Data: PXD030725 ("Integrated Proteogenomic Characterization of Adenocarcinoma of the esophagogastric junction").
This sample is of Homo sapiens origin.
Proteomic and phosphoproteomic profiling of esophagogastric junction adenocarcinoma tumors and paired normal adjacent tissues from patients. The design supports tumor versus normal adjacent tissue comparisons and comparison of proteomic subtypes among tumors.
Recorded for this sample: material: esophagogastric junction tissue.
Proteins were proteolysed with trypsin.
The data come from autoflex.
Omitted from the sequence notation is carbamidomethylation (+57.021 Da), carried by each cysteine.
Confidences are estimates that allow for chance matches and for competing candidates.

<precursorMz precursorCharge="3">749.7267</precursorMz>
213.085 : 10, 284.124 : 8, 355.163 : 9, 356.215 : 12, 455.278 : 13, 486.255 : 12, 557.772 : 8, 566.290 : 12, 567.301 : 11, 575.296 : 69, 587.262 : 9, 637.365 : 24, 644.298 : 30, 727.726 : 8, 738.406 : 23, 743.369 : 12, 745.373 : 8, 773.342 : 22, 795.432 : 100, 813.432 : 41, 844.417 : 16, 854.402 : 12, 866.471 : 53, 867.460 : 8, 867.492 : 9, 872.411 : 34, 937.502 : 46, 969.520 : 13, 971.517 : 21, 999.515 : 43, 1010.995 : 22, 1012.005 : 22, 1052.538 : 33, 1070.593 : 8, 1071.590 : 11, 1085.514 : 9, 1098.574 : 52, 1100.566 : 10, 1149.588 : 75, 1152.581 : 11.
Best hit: LIEVDKDWVPDAAGTSLYVR
Probability correct: 99%
Precursor mass error: -0.0 ppm
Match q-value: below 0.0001
Source protein: Branched-chain-amino-acid aminotransferase, mitochondrial (BCAT2, O15382)
Species: Homo sapiens
Measured neutral mass: 2246.158 Da
Residues whose order the peaks leave open: D5-D7, S16-R20
Peak labels: {"213.085": "internal PD", "284.124": "internal PDA", "356.215": "b_3", "455.278": "b_4", "566.290": "y_11-H2O^2", "575.296": "y_11^2", "637.365": "y_5", "738.406": "y_6", "795.432": "y_7", "813.432": "b_7", "866.471": "y_8", "937.502": "y_9", "971.517": "a_8", "999.515": "b_8", "1010.995": "y_18^2", "1052.538": "y_10", "1098.574": "b_9", "1149.588": "y_11"}